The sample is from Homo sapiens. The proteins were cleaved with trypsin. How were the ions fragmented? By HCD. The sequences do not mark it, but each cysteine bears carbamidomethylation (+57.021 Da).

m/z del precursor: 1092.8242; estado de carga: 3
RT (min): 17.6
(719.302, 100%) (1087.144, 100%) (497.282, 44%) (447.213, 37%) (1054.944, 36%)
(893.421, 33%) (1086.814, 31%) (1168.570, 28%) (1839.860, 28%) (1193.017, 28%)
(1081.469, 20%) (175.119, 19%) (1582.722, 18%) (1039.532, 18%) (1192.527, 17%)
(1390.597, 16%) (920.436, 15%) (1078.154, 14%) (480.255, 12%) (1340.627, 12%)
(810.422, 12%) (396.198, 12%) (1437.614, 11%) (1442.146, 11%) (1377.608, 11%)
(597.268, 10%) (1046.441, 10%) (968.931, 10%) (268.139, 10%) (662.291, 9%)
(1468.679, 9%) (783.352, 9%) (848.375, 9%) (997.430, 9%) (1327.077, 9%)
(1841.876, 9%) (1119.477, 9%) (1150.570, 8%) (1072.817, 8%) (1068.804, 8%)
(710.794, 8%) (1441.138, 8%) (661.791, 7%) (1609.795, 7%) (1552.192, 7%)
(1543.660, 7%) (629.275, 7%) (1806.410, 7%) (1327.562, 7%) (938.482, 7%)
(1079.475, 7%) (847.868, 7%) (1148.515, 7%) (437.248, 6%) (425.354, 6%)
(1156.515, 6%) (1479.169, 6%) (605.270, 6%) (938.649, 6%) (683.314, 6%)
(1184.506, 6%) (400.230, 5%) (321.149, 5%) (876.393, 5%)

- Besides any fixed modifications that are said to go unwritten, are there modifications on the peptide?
  Yes, list cyclisation to pyroglutamate on the N-terminus.

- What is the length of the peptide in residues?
  It contains 28 residues.

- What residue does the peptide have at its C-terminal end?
  Arginine [R].

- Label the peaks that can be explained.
  175.12 → y1+ +R
400.23 → y3+ +PQ
497.28 → y4+ +P
810.42 → y7+ +GQQ
938.48 → y8+ +Q
1039.53 → y9+ +T
1168.57 → y10+ +E
1340.63 → y12+ +GD
1468.68 → y13+ +Q
1582.72 → y14+ +N
1839.86 → y16+ +KE
920.44 → y16++
1192.53 → y21++
1441.14 → y25++
268.14 → b2+ +[Gln->pyro-Glu]-QR
396.20 → b3+ +Q
893.42 → b7+
447.21 → b7++
597.27 → b10++ +GNE
661.79 → b11++ +E
1437.61 → b12+ +D
719.30 → b12++
783.35 → b13++ +K
847.87 → b14++ +E
968.93 → b16++ +NQ
997.43 → b17++ +G
1054.94 → b18++ +D
1119.48 → b19++ +E
1390.60 → b24++
480.26 → y4-NH3+
1150.57 → y10-H2O+
662.29 → y12-NH3++
876.39 → b7-NH3+
710.79 → b12-NH3++
1046.44 → b18-NH3++
1086.81 → precursor-H2O+++
1087.14 → precursor-NH3+++
848.38 → b14++ 13C

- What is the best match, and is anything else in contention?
  [Gln->pyro-Glu]-QRQPREDGNEEDKENQGDETQGQQPPQR
Conf.: 99%

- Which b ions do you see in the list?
  b2, b3, b7, b10, b11, b12, b13, b14, b16, b17, b18, b19 and b24.

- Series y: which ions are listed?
  y1, y3, y4, y7, y8, y9, y10, y12, y13, y14, y16, y21 and y25.

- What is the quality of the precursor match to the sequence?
  Referenced to the computed m/z of 1092.8214, the error is +2.6 ppm.